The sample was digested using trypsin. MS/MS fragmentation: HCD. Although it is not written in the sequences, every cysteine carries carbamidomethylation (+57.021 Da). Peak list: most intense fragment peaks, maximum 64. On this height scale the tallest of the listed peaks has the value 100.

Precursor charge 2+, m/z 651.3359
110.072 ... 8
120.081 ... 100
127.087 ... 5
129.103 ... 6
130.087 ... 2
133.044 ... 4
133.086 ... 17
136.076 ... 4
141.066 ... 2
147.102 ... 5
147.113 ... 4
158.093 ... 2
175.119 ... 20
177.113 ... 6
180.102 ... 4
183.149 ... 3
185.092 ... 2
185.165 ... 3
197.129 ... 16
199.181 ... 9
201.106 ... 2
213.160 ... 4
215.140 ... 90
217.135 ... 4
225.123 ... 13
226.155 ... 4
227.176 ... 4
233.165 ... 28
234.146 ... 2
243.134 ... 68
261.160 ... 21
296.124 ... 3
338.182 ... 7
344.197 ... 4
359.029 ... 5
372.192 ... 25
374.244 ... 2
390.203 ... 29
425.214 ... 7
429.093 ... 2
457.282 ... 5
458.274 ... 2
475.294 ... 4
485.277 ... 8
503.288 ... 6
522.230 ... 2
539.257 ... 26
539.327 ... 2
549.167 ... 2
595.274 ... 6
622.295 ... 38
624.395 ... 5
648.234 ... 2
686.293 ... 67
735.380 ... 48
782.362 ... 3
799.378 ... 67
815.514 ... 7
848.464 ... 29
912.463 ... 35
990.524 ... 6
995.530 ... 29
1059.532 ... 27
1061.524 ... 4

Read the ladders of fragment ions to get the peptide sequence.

With a charge of 2+, the precursor at m/z 651.3359 amounts to 1300.657 Da as a neutral molecule.

Stepping through the y ions from the C-terminus, beginning from water plus a proton (19.018):
y1 175.119: +156.101 = R
y2 338.182: +163.063 = Y
y3 425.214: +87.032 = S
y4 539.257: +114.043 = N
y5 686.293: +147.036 = M(+15.99)
y6 799.378: +113.085 = L/I
y7 912.463: +113.085 = L/I
y8 1059.532: +147.069 = F
Whole peptide (MH+) minus the last y ion: 242.13 = perhaps E + L/I, or K + N (order unknown)

b ladder as read from the N-terminus, with a proton (1.007) as the base:
b2 243.134: +242.127 = perhaps E + L/I, or K + N (order unknown)
b3 390.203: +147.069 = F
b4 503.288: +113.085 = L/I

From these steps alone: [gap 242.127]FLLM[Oxidation]NSYR. Leu and Ile weigh the same, so both are written L.

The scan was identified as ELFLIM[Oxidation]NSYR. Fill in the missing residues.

The gap of 242.127 is EL, calculated 242.127.
Its calculated mass is 1300.649 Da, and the precursor gives 1300.657.

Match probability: 99%
Peak annotations: 120.08: imm(F) | 215.14: a2+ | 243.13: b2+ | 799.38: y6+ | 686.29: y5+ | 735.38: y6-CH4SO+ | 622.30: y5-CH4SO+ | 912.46: y7+ | 390.20: b3+ | 995.53: y8-CH4SO+ | 848.46: y7-CH4SO+ | 233.17: internal-LF-CO | 1059.53: y8+ | 539.26: y4+ | 372.19: b3-H2O+ | 261.16: internal-LF | 175.12: y1+ | 225.12: b2-H2O+ | 199.18: internal-LI-CO | 485.28: b4-H2O+ | 425.21: y3+ | 338.18: y2+ | 503.29: b4+ | 136.08: imm(Y) | 227.18: internal-LI | 475.29: a4+ | 522.23: y4-NH3+ | 374.24: internal-LFL | 158.09: y1-NH3+